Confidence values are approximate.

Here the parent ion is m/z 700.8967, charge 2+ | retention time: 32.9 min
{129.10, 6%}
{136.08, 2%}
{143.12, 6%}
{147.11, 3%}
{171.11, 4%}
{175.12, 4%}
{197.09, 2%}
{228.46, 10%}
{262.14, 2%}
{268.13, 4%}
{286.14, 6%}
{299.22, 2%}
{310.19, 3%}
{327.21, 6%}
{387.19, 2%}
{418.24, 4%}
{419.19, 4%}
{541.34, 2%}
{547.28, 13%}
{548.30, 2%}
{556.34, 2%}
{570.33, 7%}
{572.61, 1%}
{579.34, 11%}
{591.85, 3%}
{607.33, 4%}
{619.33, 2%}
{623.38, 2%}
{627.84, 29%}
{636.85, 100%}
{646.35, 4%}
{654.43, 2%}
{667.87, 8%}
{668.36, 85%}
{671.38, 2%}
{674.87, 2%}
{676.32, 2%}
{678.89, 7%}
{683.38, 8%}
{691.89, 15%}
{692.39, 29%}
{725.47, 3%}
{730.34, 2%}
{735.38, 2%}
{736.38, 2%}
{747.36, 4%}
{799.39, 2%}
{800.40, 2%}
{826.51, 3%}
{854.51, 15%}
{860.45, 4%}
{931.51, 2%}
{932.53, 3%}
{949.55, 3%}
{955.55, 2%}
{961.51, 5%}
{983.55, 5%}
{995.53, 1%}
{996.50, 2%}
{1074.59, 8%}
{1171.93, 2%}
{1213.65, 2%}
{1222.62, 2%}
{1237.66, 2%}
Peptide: GIRLTIAEERDK
Probability: 0.99
Mods: none
Theoretical neutral mass: 1399.7783 Da
Precursor mass error: +0.4 ppm
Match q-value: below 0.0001
Fragment annotation:
y1 147.11
y2 262.14
y3 418.24
y4 547.28
y5 676.32
y6 747.36
y7 860.45
y9 1074.59
b2 171.11
b3 327.21
b5 541.34
b6 654.43
b7 725.47
b8 854.51
b9 983.55
b10²⁺ 570.33
b11²⁺ 627.84
y1-H2O 129.10
y6-NH3 730.34
y10-NH3 1213.65
y10-NH3²⁺ 607.33
b3-NH3 310.19
b11-NH3 1237.66
b11-NH3²⁺ 619.33
a2 143.12
a3 299.22
a8 826.51
prec-H2O²⁺ 691.89
prec-NH3²⁺ 692.39

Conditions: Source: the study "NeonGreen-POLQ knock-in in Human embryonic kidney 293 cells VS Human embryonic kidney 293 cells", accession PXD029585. The sample was prepared from Homo sapiens. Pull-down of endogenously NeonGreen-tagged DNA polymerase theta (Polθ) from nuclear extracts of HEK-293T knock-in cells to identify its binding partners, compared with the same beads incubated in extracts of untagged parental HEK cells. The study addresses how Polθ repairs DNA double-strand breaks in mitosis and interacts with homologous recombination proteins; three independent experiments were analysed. Sample conditions: strain: HEK-293T; material: nuclear extract; extract: mNeonGreen-Trap immunoprecipitation. Proteins were proteolysed with trypsin. MS/MS on Orbitrap Exploris 480, fragmentation by HCD.